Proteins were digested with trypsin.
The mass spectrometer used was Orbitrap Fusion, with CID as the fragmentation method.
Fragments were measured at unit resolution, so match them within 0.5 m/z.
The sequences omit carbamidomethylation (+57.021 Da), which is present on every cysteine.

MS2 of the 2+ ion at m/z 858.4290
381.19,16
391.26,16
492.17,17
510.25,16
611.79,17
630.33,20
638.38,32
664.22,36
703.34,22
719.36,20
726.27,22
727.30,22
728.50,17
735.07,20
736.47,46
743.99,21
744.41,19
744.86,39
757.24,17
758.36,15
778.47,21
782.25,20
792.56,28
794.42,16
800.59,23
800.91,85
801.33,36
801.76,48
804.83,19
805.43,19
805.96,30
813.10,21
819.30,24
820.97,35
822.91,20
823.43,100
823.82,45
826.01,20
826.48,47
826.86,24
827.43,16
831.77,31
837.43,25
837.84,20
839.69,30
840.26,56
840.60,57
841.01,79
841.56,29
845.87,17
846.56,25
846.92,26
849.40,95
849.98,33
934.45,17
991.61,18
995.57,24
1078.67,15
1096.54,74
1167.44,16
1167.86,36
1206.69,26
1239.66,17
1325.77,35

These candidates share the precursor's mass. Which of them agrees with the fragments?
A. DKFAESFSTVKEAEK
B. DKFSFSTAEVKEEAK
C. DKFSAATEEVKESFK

Pick C, DKFSAATEEVKESFK.

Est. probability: 0.99
Assignments: p-H2O++ = 849.40; y14++ = 800.91; y9 = 1096.54; y10 = 1167.86; y12 = 1325.77; y5 = 638.38; b11 = 1206.69; y8 = 995.57; b7-H2O = 703.34; y4 = 510.25; y3 = 381.19; b3 = 391.26; b10 or y9-H2O = 1078.67